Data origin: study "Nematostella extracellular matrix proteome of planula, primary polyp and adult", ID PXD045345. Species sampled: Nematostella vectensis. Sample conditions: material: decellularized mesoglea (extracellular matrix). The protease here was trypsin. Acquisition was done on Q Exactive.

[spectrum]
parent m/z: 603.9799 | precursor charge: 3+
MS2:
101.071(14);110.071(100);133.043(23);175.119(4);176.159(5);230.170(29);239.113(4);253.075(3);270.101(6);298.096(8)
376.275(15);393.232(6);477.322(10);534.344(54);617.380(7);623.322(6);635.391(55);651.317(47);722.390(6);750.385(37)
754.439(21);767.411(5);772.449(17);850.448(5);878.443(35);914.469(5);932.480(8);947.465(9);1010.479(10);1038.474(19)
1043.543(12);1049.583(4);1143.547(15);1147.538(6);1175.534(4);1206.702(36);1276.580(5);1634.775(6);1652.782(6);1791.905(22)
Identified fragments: y1 (376.275), y2 (477.322), y3 (534.344), y4 (635.391), y5 (772.449), y6 (932.480), b1 (393.232), b3 (651.317), b4 (750.385), b5 (878.443), b6 (1038.474), b7 (1175.534), b8 (1276.580), y4-H2O (617.380), y5-H2O (754.439), y6-H2O (914.469), a3 (623.322), a4 (722.390), a5 (850.448), a6 (1010.479), a7 (1147.538), HT internal (239.113), C[+57.0215]H-CO internal (270.101), C[+57.0215]H internal (298.096), Q immonium (101.071), H immonium (110.071), C(cam) immonium (133.043), cleaved tag (230.170)
Sequences that fit:
1. [+229.1629]-YEEVQC[+57.0215]HTGTK[+229.1629], 0.99
Modified residues: a TMT 6/10/11-plex tag on the N-terminus, carbamidomethylation on C6 and a TMT 6/10/11-plex tag on K11; Theoretical neutral mass: 1808.9133 Da; Error: +2.5 ppm; Backbone bonds with an ion: 9 of 10; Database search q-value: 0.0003; Precursor neutral mass: 1808.918 Da; Residues the ladder does not order: none